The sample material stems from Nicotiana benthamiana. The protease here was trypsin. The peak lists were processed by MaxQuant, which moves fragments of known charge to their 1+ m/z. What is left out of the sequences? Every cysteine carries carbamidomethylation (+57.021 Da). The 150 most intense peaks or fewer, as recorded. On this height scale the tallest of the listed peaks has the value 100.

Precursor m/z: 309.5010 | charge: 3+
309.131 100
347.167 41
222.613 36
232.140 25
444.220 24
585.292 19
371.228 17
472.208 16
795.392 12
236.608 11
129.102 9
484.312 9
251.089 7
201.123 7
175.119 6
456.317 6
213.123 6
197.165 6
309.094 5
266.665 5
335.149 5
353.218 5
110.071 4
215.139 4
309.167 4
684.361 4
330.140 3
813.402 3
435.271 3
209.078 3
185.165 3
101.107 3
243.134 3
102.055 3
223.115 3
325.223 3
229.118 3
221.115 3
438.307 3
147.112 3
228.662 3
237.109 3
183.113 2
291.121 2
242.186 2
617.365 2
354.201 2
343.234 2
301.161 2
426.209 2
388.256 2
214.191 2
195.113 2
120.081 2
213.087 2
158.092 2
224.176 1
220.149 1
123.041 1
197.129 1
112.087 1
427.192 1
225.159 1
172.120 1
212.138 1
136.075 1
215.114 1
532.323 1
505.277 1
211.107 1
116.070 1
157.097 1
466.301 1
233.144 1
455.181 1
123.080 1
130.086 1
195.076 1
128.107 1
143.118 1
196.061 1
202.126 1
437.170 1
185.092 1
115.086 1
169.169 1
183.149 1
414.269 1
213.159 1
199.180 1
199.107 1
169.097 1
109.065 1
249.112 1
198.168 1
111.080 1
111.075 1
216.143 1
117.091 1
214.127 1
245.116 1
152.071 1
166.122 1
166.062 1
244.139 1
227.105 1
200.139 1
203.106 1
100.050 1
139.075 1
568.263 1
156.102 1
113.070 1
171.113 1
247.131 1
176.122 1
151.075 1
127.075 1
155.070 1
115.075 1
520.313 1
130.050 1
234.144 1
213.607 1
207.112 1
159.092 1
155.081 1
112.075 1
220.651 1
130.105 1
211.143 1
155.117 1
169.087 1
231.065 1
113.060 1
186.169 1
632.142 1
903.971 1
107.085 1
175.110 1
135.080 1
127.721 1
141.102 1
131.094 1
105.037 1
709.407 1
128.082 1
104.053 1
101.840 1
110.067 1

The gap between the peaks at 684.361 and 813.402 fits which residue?
Between the peaks lies a gap of 129.041, matching glutamate (E), for which the residue mass is 129.043.

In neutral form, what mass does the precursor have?
By the relation M = (m/z − 1.00728) × 3, M is 925.481 Da.

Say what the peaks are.
y1 = 175.119; y2 = 335.149; y3 = 472.208; y3++ = 236.608; y5 = 684.361; y6 = 813.402; b2 = 243.134; y1-NH3 = 158.092; y3-NH3 = 455.181; y6-H2O = 795.392; a2 = 215.139; immonium E = 102.055; immonium H = 110.071; immonium R-NH3 = 112.087; immonium H isotope = 111.075; y1 isotope = 176.122; a2 isotope = 216.143; y3++ isotope = 237.109; b2 isotope = 244.139

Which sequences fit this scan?
IELVHCR
Confidence in the match: 90%